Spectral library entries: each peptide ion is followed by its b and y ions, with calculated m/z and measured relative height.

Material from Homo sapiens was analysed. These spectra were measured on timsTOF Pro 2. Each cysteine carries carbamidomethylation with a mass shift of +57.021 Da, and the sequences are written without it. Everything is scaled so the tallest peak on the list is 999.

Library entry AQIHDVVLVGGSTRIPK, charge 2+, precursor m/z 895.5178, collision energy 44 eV
244.166 (I=744) <y2>;
313.187 (I=503) <b3>;
450.246 (I=806) <b4>;
565.273 (I=565) <b5>;
664.341 (I=655) <b6>;
701.430 (I=510) <y6>;
758.452 (I=565) <y7>;
763.410 (I=379) <b7>;
815.473 (I=696) <y8>;
876.494 (I=413) <b8>;
914.542 (I=510) <y9>;
975.562 (I=303) <b9>;
1027.626 (I=586) <y10>;
1032.584 (I=475) <b10>;
1089.605 (I=999) <b11>;
1126.694 (I=165) <y11>;
1225.763 (I=579) <y12>;
1340.790 (I=393) <y13>;
1477.849 (I=427) <y14>;
1590.933 (I=207) <y15>

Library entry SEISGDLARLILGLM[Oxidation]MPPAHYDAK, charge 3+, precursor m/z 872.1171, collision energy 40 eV
417.198 (I=646) <b4>;
449.725 (I=707) <y8(2+)>;
465.238 (I=571) <b9(2+)>;
474.219 (I=856) <b5>;
515.245 (I=564) <y9(2+)>;
588.762 (I=285) <y10(2+)>;
633.299 (I=625) <y5>;
663.375 (I=999) <b13(2+)>;
702.330 (I=598) <b7>;
704.336 (I=707) <y6>;
801.389 (I=313) <y7>;
858.955 (I=211) <b16(2+)>;
898.442 (I=707) <y8>;
1099.577 (I=476) <y20(2+)>;
1141.587 (I=544) <b21(2+)>;
1143.093 (I=679) <y21(2+)>;
1155.637 (I=387) <b11>;
1176.518 (I=652) <y10>;
1199.101 (I=387) <b22(2+)>;
1325.742 (I=632) <b13>

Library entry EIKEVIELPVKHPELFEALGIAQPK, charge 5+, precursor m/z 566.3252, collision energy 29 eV
244.166 (I=304) <y2>;
372.224 (I=247) <y3>;
443.261 (I=522) <y4>;
477.779 (I=349) <b8(2+)>;
556.345 (I=199) <y5>;
599.340 (I=254) <b5>;
613.367 (I=999) <y6>;
708.417 (I=235) <b12(2+)>;
712.424 (I=142) <b6>;
726.451 (I=209) <y7>;
756.943 (I=309) <b13(2+)>;
797.488 (I=119) <y8>;
821.464 (I=297) <b14(2+)>;
841.467 (I=145) <b7>;
878.006 (I=190) <b15(2+)>;
926.531 (I=116) <y9>;
937.530 (I=145) <y17(2+)>;
951.540 (I=187) <b16(2+)>;
954.551 (I=166) <b8>;
1016.062 (I=301) <b17(2+)>;
1051.580 (I=306) <b18(2+)>;
1136.633 (I=114) <b20(2+)>;
1150.672 (I=147) <b10>

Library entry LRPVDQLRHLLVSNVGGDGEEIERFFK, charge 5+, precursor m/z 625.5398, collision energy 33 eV
270.192 (I=154) <b2>;
441.250 (I=168) <y3>;
489.796 (I=391) <b8(2+)>;
549.285 (I=171) <y8(2+)>;
558.325 (I=581) <b9(2+)>;
577.796 (I=285) <y9(2+)>;
581.341 (I=178) <b5>;
597.351 (I=162) <y4>;
614.867 (I=482) <b10(2+)>;
635.309 (I=230) <y10(2+)>;
663.820 (I=306) <y11(2+)>;
671.409 (I=999) <b11(2+)>;
692.331 (I=741) <y12(2+)>;
709.399 (I=130) <b6>;
720.944 (I=249) <b12(2+)>;
726.393 (I=280) <y5>;
741.865 (I=135) <y13(2+)>;
764.460 (I=349) <b13(2+)>;
798.886 (I=194) <y14(2+)>;
821.481 (I=382) <b14(2+)>;
822.483 (I=342) <b7>;
839.477 (I=185) <y6>;
842.402 (I=335) <y15(2+)>;
891.936 (I=169) <y16(2+)>;
899.526 (I=214) <b16(2+)>;
968.520 (I=161) <y7>;
1097.563 (I=16) <y8>;
1154.584 (I=131) <y9>;
1269.611 (I=55) <y10>;
1326.632 (I=86) <y11>;
1383.654 (I=109) <y12>;
1482.722 (I=74) <y13>

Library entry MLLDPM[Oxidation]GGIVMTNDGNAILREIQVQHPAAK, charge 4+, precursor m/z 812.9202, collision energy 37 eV
245.132 (I=474) <b2>;
358.216 (I=353) <b3>;
473.243 (I=353) <b4>;
523.299 (I=449) <y5>;
651.357 (I=262) <y6>;
695.402 (I=439) <y12(2+)>;
717.331 (I=474) <b6>;
750.426 (I=409) <y7>;
751.944 (I=535) <y13(2+)>;
774.352 (I=474) <b7>;
787.462 (I=510) <y14(2+)>;
831.374 (I=192) <b8>;
844.484 (I=429) <y15(2+)>;
872.995 (I=399) <y16(2+)>;
878.484 (I=177) <y8>;
930.508 (I=737) <y17(2+)>;
944.458 (I=383) <b9>;
987.529 (I=500) <y18(2+)>;
991.568 (I=282) <y9>;
1038.053 (I=691) <y19(2+)>;
1043.526 (I=999) <b10>;
1103.573 (I=328) <y20(2+)>;
1120.611 (I=474) <y10>;
1153.108 (I=323) <y21(2+)>;
1174.567 (I=272) <b11>;
1209.650 (I=464) <y22(2+)>;
1238.161 (I=207) <y23(2+)>;
1266.671 (I=358) <y24(2+)>;
1275.615 (I=151) <b12>;
1432.217 (I=530) <b26(2+)>

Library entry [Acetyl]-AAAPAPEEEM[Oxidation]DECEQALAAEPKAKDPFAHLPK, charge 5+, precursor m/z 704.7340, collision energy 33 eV
244.166 (I=355) <y2>;
357.250 (I=472) <y3>;
405.237 (I=669) <y7(2+)>;
565.346 (I=401) <y5>;
674.890 (I=343) <y12(2+)>;
712.414 (I=347) <y6>;
739.412 (I=456) <y13(2+)>;
774.930 (I=364) <y14(2+)>;
809.467 (I=543) <y7>;
810.449 (I=999) <y15(2+)>;
866.991 (I=510) <y16(2+)>;
902.509 (I=418) <y17(2+)>;
924.494 (I=109) <y8>;
966.539 (I=113) <y18(2+)>;
1031.060 (I=385) <y19(2+)>;
1111.075 (I=477) <y20(2+)>;
1123.626 (I=167) <y10>;
1175.597 (I=360) <y21(2+)>;
1251.721 (I=142) <y11>

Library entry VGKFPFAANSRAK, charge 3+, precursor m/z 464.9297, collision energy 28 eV
265.160 (I=293) <b5(2+)>;
285.192 (I=272) <b3>;
288.167 (I=231) <y5(2+)>;
323.685 (I=341) <y6(2+)>;
359.204 (I=258) <y7(2+)>;
374.251 (I=174) <y3>;
432.261 (I=293) <b4>;
432.738 (I=453) <y8(2+)>;
461.283 (I=186) <y4>;
481.264 (I=725) <y9(2+)>;
529.313 (I=405) <b5>;
554.799 (I=797) <y10(2+)>;
575.326 (I=543) <y5>;
588.320 (I=172) <b11(2+)>;
646.363 (I=234) <y6>;
647.357 (I=956) <y12(2+)>;
676.382 (I=248) <b6>;
717.400 (I=999) <y7>;
747.419 (I=174) <b7>;
818.456 (I=169) <b8>;
864.469 (I=818) <y8>;
932.499 (I=310) <b9>;
961.521 (I=944) <y9>;
1108.590 (I=200) <y10>

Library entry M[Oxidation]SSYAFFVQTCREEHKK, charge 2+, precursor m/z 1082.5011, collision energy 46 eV
275.208 (I=999) <y2>;
412.267 (I=475) <y3>;
670.352 (I=725) <y5>;
1087.531 (I=516) <y8>;
1215.590 (I=653) <y9>

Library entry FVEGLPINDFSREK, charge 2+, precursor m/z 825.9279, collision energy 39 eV
247.144 (I=215) <b2>;
376.187 (I=121) <b3>;
432.257 (I=96) <y3>;
433.208 (I=462) <b4>;
519.289 (I=164) <y4>;
546.292 (I=485) <b5>;
643.345 (I=115) <b6>;
666.357 (I=402) <y5>;
756.429 (I=234) <b7>;
781.384 (I=88) <y6>;
870.472 (I=125) <b8>;
895.427 (I=201) <y7>;
985.499 (I=118) <b9>;
1008.511 (I=89) <y8>;
1105.564 (I=999) <y9>;
1132.567 (I=202) <b10>;
1218.648 (I=132) <y10>;
1275.669 (I=168) <y11>;
1375.700 (I=66) <b12>;
1404.712 (I=132) <y12>;
1504.743 (I=66) <b13>

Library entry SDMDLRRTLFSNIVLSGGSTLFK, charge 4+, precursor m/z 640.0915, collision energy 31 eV
294.181 (I=167) <y2>;
398.714 (I=463) <y8(2+)>;
407.265 (I=244) <y3>;
652.366 (I=161) <y6>;
661.830 (I=418) <b11(2+)>;
709.388 (I=787) <y7>;
718.851 (I=594) <b12(2+)>;
775.393 (I=999) <b13(2+)>;
796.420 (I=825) <y8>;
824.927 (I=642) <b14(2+)>;
881.469 (I=350) <b15(2+)>;
909.504 (I=366) <y9>;
982.007 (I=29) <b18(2+)>;
1008.572 (I=138) <y10>

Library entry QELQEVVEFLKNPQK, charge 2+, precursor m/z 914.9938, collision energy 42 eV
371.193 (I=884) <b3>;
372.224 (I=905) <y3>;
486.267 (I=593) <y4>;
614.362 (I=905) <y5>;
628.294 (I=999) <b5>;
727.362 (I=874) <b6>;
826.430 (I=874) <b7>;
874.515 (I=666) <y7>;
955.473 (I=958) <b8>;
1102.542 (I=864) <b9>;
1102.625 (I=552) <y9>;
1201.694 (I=229) <y10>;
1215.626 (I=239) <b10>;
1343.721 (I=708) <b11>;
1457.763 (I=562) <b12>;
1458.795 (I=416) <y12>

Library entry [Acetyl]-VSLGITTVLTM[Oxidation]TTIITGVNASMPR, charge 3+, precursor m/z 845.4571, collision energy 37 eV
342.202 (I=839) <b3>;
399.224 (I=999) <b4>;
490.244 (I=410) <y4>;
512.308 (I=753) <b5>;
579.819 (I=314) <y11(2+)>;
630.342 (I=279) <y12(2+)>;
774.393 (I=215) <y7>;
831.414 (I=480) <y8>;
961.508 (I=291) <y18(2+)>;
1012.032 (I=739) <y19(2+)>;
1068.574 (I=435) <y20(2+)>;
1097.084 (I=320) <y21(2+)>;
1153.627 (I=301) <y22(2+)>;
1158.630 (I=32) <y11>